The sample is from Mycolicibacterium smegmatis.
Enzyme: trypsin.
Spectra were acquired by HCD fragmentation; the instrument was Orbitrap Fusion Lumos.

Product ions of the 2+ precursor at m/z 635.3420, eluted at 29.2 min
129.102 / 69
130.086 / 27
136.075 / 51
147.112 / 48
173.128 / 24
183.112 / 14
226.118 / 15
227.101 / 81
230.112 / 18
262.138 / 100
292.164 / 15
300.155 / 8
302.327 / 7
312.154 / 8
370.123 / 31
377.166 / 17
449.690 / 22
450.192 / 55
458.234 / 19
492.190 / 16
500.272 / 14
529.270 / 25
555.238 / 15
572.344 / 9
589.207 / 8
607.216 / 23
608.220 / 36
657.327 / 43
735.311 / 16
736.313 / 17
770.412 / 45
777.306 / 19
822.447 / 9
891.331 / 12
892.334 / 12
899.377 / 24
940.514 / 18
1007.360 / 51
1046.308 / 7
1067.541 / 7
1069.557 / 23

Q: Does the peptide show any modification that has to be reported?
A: None to report.

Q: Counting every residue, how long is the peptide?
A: Its length is 12 residues.

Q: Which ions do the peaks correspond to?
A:
- 770.412: y_7+
- 657.327: y_6+
- 529.270: y_5+
- 173.128: a_2+
- 1069.557: y_10+
- 458.234: y_4+
- 940.514: y_9+
- 500.272: b_5+
- 183.112: b_2-H2O+
- 312.154: b_3-H2O+
- 300.155: EGL internal

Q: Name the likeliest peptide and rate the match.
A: VTEGLIQAPEGR - confident